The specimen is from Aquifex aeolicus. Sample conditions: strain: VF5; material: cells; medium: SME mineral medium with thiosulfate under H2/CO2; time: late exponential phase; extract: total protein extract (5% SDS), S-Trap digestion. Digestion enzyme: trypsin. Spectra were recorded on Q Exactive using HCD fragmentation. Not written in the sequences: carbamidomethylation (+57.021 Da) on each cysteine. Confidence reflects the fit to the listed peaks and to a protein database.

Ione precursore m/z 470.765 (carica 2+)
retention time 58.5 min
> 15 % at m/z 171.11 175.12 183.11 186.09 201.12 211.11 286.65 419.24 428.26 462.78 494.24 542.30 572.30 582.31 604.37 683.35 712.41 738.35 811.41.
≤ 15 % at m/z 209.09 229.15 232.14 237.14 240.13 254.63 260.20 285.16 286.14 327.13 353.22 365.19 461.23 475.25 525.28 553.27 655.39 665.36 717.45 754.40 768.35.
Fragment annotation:
175.12 y1
232.14 y2
428.26 y4
542.30 y5
655.39 y6
712.41 y7
286.14 b3
525.28 y5-NH3
211.11 b2-H2O
201.12 a2
171.11 int GL
285.16 int GLN
Likeliest peptide: EVGLNPVGR (prob. 0.99)
Formula: C40H69N13O13
Theoretical neutral mass: 939.5138 Da
Share of listed intensity explained: 47%
Cleavages seen: 6 of 8
Order taken from the database: E1-V2, P6-V7